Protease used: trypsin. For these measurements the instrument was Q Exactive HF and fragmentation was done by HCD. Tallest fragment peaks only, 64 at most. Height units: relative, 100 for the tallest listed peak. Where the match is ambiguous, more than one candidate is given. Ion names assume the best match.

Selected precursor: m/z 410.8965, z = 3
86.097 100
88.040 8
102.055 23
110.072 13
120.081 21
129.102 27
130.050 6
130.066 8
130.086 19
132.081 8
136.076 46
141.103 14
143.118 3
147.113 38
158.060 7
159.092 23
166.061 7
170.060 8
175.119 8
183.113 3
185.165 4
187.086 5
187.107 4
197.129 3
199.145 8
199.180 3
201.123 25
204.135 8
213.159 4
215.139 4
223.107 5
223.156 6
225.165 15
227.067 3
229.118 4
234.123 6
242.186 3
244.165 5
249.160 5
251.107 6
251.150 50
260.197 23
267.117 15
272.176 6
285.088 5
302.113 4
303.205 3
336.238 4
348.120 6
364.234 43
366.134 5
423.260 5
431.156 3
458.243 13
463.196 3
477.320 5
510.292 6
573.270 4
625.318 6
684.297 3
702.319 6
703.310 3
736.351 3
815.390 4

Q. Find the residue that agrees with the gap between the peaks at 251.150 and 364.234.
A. Gap of 113.084 observed, consistent with residue mass 113.084 for leucine or isoleucine (L/I).

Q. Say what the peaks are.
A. immonium L/I 86.097, immonium D 88.040, immonium E 102.055, immonium H 110.072, y1-H2O 129.102, y1-NH3 130.086, immonium Y 136.076, y1 147.113, a2 223.156, y2-H2O 242.186, b2 251.150, y2 260.197, a3 336.238, b3 364.234, y3 423.260, b4 477.320, y4 510.292, y5 625.318, y6-H2O 736.351

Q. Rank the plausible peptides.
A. LHIIEDSYLK
Certainty: high, 99%